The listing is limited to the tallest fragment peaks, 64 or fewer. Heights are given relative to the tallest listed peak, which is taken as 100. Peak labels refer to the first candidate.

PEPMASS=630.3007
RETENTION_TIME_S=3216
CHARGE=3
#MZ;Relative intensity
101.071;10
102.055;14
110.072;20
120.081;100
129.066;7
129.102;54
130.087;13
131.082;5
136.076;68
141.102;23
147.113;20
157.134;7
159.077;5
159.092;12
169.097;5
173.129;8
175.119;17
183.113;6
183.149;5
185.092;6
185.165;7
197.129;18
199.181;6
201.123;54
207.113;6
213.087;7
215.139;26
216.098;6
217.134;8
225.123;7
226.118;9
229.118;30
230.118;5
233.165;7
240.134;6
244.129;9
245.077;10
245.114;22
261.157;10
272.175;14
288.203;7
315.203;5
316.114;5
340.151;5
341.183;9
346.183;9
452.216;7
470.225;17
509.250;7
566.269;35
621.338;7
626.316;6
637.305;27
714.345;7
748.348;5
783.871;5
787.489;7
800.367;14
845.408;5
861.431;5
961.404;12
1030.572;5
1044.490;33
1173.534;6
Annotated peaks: 175.119 is y1; 346.183 is y3; 509.250 is y4; 566.269 is y5; 637.305 is y6; 800.367 is y7; 1044.490 is y9; 1173.534 is y10; 229.118 is b2; 845.408 is b7; 748.348 is y13-H2O++; 201.123 is a2; 101.071 is internal-AG-CO; 129.066 is internal-AG; 185.092 is internal-PD-CO; 213.087 is internal-PD; 244.129 is internal-DK; 341.183 is internal-PDK; 470.225 is internal-PDKE; 714.345 is internal-PDKEPF; 102.055 is imm E; 120.081 is imm F; 136.076 is imm Y
Best hit: DLFPDKEPFYAGYGNR (high)
Modified residues: none
Elemental formula: C88H121N21O26
Theoretical neutral mass: 1887.8792 Da
Precursor mass error: +0.6 ppm
Explained intensity: 54%
Cleavages seen: 9 of 15
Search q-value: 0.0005
Neutral mass: 1887.880 Da
Stretches of unproven order: D1-L2, F3-K6, P8-F9, G14-N15

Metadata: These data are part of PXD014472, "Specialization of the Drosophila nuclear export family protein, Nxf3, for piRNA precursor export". The specimen is from Drosophila melanogaster. The sample: strain: w1118; material: ovary; genotype: wild type (control); time: 3-5 days old; treatment: Nxf3 immunoprecipitation; extract: anti-Nxf3 immunoprecipitate, on-bead trypsin digest. The proteins had been digested by trypsin. Acquisition: HCD on Q Exactive HF.